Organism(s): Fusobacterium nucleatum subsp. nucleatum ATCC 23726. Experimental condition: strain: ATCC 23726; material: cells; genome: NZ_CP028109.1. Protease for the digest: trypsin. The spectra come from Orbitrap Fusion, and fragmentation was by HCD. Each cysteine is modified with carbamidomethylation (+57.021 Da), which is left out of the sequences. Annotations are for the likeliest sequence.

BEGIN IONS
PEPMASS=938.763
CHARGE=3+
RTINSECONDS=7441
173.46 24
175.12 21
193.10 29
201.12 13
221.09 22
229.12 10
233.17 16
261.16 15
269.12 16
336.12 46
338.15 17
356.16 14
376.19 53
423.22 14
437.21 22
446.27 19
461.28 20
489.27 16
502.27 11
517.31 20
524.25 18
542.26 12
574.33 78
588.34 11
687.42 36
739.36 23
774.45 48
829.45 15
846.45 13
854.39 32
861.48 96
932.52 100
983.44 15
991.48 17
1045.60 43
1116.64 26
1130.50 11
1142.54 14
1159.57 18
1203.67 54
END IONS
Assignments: 423.22 is y3 +FEK, 739.36 is y7, 221.09 is b2 +GY, 336.12 is b3 +D, 193.10 is a2
Rank 1: GYDLPVSAFLGYEDGTFENGTSAFEK
Est. probability: 0.60
Observed mass: 2813.267 Da
Apparently also in the isolation window: FLDIVDSNSPAPGGGSVSALASSLGASLAR [z=3] - 175.12 is y1, 261.16 is b2, 376.19 is b3, 446.27 is y4, 489.27 is b4, 517.31 is y5, 574.33 is y6, 588.34 is b5, 687.42 is y7, 774.45 is y8, 861.48 is y9, 932.52 is y10, 991.48 is b9, 1045.60 is y11, 1116.64 is y12, 1159.57 is b11, 1203.67 is y13